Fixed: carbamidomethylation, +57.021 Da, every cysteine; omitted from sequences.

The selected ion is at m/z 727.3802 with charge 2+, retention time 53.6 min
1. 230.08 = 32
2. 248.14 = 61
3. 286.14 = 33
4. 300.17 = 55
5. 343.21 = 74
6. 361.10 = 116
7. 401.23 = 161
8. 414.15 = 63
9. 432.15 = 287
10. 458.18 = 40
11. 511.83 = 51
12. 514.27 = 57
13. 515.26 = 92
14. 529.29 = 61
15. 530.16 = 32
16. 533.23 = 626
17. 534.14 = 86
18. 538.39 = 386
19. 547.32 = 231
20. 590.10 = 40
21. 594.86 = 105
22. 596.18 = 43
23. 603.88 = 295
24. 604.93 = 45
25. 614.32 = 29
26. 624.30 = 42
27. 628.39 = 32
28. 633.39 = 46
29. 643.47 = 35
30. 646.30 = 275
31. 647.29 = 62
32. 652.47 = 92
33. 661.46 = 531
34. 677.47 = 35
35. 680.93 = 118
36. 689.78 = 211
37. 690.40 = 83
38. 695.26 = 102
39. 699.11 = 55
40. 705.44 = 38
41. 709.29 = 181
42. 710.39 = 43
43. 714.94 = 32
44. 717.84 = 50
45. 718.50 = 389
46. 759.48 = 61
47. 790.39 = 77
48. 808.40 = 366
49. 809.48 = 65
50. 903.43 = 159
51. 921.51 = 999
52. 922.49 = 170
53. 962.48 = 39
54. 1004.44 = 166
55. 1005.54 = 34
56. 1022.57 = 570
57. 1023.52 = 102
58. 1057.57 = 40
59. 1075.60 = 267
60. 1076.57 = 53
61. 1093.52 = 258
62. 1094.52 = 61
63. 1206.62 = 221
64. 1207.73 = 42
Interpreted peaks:
m/z 230.08: y3-H2O
m/z 248.14: y3
m/z 343.21: y4-H2O
m/z 361.10: y4
m/z 414.15: y5-H2O
m/z 432.15: y5
m/z 515.26: y6-H2O
m/z 533.23: y6
m/z 534.14: y6 13C
m/z 538.39: b10-H2O(2+)
m/z 547.32: b10(2+)
m/z 628.39: y7-H2O
m/z 646.30: y7
m/z 647.29: y7 13C
m/z 661.46: b12(2+)
m/z 689.78: b13(2+)
m/z 695.26: b6
m/z 718.50: p-H2O(2+)
m/z 759.48: y8
m/z 790.39: b7-H2O
m/z 808.40: b7
m/z 809.48: b7 13C
m/z 903.43: b8-H2O
m/z 921.51: b8
m/z 922.49: b8 13C
m/z 1004.44: b9-H2O
m/z 1005.54: b9-H2O 13C
m/z 1022.57: b9
m/z 1023.52: b9 13C
m/z 1075.60: b10-H2O
m/z 1076.57: b10-H2O 13C
m/z 1093.52: b10
m/z 1094.52: b10 13C
m/z 1206.62: b11
m/z 1207.73: b11 13C
Possible peptides:
1) ETVHDLLLTALDGG	99%
PTMs: none | Calculated monoisotopic mass: 1452.7460 Da | Error: -0.1 ppm | Matched intensity: 79% | Backbone bonds with an ion: 8 of 13 | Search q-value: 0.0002 | Neutral mass: 1452.746 Da | Order not shown by the fragments: E1-L6

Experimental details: Synthetic tryptic peptides representing human proteins were made in pools of about 1,000 peptides and measured by LC-MS/MS. Runs differ by peptide pool and by fragmentation method (HCD, CID, ETD, EThCD), to build a spectral library for deep-learning spectrum prediction. The sample: run type: standard; material: synthetic tryptic peptide pool. MS2 spectra: CID, acquired on Orbitrap Fusion ETD. MS2 resolution: low (0.5 m/z tolerance). Sample: chemically synthesised peptides.